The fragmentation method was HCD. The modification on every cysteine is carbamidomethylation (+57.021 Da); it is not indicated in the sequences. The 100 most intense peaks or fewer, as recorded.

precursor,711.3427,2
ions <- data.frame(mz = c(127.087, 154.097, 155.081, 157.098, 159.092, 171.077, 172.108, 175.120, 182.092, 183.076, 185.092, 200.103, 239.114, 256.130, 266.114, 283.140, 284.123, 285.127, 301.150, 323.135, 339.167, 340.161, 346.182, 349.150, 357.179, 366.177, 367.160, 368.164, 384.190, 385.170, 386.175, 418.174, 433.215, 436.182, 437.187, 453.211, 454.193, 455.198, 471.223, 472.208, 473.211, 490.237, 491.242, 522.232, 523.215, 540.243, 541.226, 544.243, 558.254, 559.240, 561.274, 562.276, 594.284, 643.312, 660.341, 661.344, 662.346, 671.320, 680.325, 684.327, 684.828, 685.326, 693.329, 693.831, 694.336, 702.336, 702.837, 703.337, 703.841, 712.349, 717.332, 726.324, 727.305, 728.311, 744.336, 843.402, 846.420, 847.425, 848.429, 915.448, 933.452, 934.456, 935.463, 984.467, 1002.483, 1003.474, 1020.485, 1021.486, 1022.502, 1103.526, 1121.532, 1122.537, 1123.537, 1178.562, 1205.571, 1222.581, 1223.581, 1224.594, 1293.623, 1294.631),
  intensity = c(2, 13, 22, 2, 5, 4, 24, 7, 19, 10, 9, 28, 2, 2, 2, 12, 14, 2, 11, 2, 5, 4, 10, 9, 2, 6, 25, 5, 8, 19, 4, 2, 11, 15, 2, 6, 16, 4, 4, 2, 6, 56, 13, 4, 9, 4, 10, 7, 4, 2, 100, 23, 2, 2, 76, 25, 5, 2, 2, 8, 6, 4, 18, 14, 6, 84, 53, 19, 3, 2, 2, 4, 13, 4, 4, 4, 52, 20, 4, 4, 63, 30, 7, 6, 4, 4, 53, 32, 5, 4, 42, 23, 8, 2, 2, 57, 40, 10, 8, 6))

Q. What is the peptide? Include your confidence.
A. QATTSSWVAGSGNR (prob. 99%)

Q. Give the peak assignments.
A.
m/z 159.092: Imm-W
m/z 172.108: a(2)
m/z 175.120: y(1)
m/z 182.092: b(2)-H2O
m/z 183.076: b(2)-NH3
m/z 200.103: b(2)
m/z 283.140: b(3)-H2O
m/z 284.123: b(3)-NH3
m/z 285.127: b(3)-NH3 M+1
m/z 301.150: b(3)
m/z 346.182: y(3)
m/z 384.190: b(4)-H2O
m/z 385.170: b(4)-NH3
m/z 386.175: b(4)-NH3 M+1
m/z 433.215: y(4)
m/z 471.223: b(5)-H2O
m/z 472.208: b(5)-NH3
m/z 473.211: y(5)-NH3
m/z 490.237: y(5)
m/z 491.242: y(5) M+1
m/z 544.243: y(6)-NH3
m/z 558.254: b(6)-H2O
m/z 559.240: b(6)-NH3
m/z 561.274: y(6)
m/z 562.276: y(6) M+1
m/z 643.312: y(7)-NH3
m/z 660.341: y(7)
m/z 661.344: y(7) M+1
m/z 662.346: y(7) M+2
m/z 702.336: precursor-H2O^2+
m/z 702.837: precursor-H2O^2+ M+1
m/z 703.337: precursor-H2O^2+ M+2
m/z 703.841: precursor-H2O^2+ M+3
m/z 744.336: b(7)-H2O
m/z 843.402: b(8)-H2O
m/z 846.420: y(8)
m/z 847.425: y(8) M+1
m/z 848.429: y(8) M+2
m/z 915.448: y(9)-H2O
m/z 933.452: y(9)
m/z 934.456: y(9) M+1
m/z 935.463: y(9) M+2
m/z 1002.483: y(10)-H2O
m/z 1020.485: y(10)
m/z 1021.486: y(10) M+1
m/z 1103.526: y(11)-H2O
m/z 1121.532: y(11)
m/z 1122.537: y(11) M+1
m/z 1123.537: y(11) M+2
m/z 1222.581: y(12)
m/z 1223.581: y(12) M+1
m/z 1224.594: y(12) M+2
m/z 1293.623: y(13)
m/z 1294.631: y(13) M+1

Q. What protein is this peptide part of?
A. Sushi domain-containing protein 6 (SUSD6, Q92537), residues 254 to 267.